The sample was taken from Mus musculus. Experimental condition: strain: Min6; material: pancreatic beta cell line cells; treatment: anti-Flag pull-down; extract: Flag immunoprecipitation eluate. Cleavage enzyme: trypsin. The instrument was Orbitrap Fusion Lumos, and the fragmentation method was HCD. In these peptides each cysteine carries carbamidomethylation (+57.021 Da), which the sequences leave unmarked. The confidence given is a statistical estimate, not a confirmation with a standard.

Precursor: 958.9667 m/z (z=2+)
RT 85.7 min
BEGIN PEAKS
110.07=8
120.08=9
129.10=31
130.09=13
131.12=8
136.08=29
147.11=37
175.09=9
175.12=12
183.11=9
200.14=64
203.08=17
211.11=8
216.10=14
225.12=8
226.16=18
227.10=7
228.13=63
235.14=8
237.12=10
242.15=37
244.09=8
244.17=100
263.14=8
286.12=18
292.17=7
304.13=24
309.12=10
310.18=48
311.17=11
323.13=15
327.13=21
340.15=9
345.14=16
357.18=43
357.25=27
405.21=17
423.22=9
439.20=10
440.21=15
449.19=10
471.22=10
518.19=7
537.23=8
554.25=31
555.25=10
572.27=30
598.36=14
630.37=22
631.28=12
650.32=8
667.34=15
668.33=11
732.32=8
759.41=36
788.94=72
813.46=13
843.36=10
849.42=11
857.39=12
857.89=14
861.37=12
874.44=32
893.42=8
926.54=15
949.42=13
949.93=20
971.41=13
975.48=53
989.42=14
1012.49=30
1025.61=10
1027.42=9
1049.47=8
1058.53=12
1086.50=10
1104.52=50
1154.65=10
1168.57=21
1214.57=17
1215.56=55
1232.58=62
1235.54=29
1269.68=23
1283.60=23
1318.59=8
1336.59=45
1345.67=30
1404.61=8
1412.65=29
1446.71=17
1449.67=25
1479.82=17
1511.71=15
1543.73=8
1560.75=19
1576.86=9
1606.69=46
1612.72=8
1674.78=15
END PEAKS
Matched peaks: y1 +K = 147.11, y2 +P = 244.17, y3 +L = 357.25, y5 +CL = 630.37, y6 +E = 759.41, y7 +N(deam) = 874.44, y8 +T = 975.48, y9 +E = 1104.52, y10 +Q = 1232.58, y11 +I = 1345.67, y12 +T = 1446.71, y13 +N = 1560.75, b2 +NL = 228.13, b3 +E = 357.18, b4 +N = 471.22, b5 +T = 572.27, y1-18 = 129.10, y1-17 = 130.09, y2-18 = 226.16, y9-18 = 1086.50, y10-18 = 1214.57, y10-17 = 1215.56, y13-17 = 1543.73, b2-17 = 211.11, b3-17 = 340.15, b5-18 = 554.25, b5-17 = 555.25, b6-18 = 667.34, b6-17 = 668.33, a2 = 200.14, internal NT = 216.10, internal IQ = 242.15, internal EN = 244.09, internal ENT-18 = 327.13, internal ENT = 345.14, internal N(deam)ECL = 518.19
Peptide: NLENTIQETN(deam)ECLLPK
ID confidence: 99%
Other candidates: none close
Mods: deamidation on N10
Chemical formula: C80H133N21O31S
Monoisotopic mass: 1915.9197 Da
Precursor mass error: -0.4 ppm
Share of listed intensity explained: 51%
Cleavages seen: 13 of 15
Species: Mus musculus
Order not fixed by the main ion series: N1-L2, C12-L13